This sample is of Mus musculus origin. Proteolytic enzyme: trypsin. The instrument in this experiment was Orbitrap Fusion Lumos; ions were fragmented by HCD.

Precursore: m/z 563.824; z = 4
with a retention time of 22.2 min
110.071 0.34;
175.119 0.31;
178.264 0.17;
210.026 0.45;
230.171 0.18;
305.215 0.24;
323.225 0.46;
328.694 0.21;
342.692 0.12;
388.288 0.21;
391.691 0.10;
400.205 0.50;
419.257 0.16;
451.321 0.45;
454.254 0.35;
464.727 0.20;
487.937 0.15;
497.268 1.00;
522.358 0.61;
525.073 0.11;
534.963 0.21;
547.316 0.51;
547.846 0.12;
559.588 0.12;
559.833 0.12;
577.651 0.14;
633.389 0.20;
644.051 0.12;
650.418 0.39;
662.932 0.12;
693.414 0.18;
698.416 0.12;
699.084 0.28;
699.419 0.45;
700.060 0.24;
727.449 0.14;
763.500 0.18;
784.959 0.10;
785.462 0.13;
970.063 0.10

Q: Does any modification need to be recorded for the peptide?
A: Yes, list a TMTpro tag on the N-terminus, a TMTpro tag on K6 and a TMTpro tag on K11.

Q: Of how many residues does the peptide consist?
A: Its length is 11 residues.

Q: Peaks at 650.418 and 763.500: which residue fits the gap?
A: With a residue mass of 113.084, leucine or isoleucine (L/I) matches the gap of 113.082.

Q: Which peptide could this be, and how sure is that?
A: [+304.2071]-NQHDEK[+304.2071]ELQAK[+304.2071] (fairly high, 90%)

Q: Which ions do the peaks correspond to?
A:
| m/z | ion |
|---|---|
| 110.071 | imm. H |
| 305.215 | whole tag |
| 342.692 | b3^2 |
| 391.691 | b4-NH3^2 |
| 400.205 | b4^2 |
| 419.257 | b1 |
| 451.321 | y1 |
| 454.254 | b6^3 |
| 464.727 | b5^2 |
| 497.268 | b7^3 |
| 522.358 | y2 |
| 534.963 | b8^3 |
| 547.316 | b2 |
| 577.651 | b9^3 |
| 633.389 | y3-NH3 |
| 650.418 | y3 |
| 662.932 | y6^2 |
| 727.449 | y7^2 |
| 763.500 | y4 |
| 784.959 | y8^2 |
| 785.462 | y8^2 M+1 |